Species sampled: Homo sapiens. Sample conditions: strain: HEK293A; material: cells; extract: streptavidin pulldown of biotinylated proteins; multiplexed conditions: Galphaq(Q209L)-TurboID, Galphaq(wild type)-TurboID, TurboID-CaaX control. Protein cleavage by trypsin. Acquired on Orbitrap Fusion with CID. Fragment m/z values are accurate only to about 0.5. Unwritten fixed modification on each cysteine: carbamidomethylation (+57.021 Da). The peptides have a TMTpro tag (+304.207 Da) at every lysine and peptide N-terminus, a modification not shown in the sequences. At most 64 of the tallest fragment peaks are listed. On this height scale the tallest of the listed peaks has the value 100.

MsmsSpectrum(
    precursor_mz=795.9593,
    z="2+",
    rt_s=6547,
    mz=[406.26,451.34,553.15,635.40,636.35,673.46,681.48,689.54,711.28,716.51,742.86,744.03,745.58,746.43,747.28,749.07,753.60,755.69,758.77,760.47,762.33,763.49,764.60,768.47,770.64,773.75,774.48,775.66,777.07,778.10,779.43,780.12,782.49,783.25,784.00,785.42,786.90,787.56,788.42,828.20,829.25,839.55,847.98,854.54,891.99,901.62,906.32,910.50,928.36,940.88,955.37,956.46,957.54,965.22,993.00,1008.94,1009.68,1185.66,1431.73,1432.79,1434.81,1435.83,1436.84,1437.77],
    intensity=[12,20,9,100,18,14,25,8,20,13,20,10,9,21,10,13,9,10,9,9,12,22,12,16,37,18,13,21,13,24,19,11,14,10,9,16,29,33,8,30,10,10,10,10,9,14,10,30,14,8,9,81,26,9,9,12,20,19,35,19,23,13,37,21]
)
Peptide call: TFQFQPSK
Match probability: 99%
PTMs: only the fixed ones
Chemical formula: C62[13C]14H117N13[15N]4O19
Calculated monoisotopic mass: 1589.9063 Da
Precursor mass error: -1.4 ppm
Intensity explained: 36%
Cleavages seen: 5 of 7
From protein: Scavenger receptor class B member 1 (SCARB1, Q8WTV0)
Residues: 118-125
Measured neutral mass: 1589.904 Da
Stretches of unproven order: F2-Q3, P6-S7
Peak labels: [(451.34, "y1"), (635.40, "y3"), (763.49, "y4"), (910.50, "y5"), (1185.66, "y7"), (406.26, "b1"), (681.48, "b3"), (956.46, "b5"), (746.43, "y4-NH3"), (786.90, "precursor-H2O++"), (636.35, "y3 13C"), (747.28, "y4-NH3 13C"), (764.60, "y4 13C"), (957.54, "b5 13C")]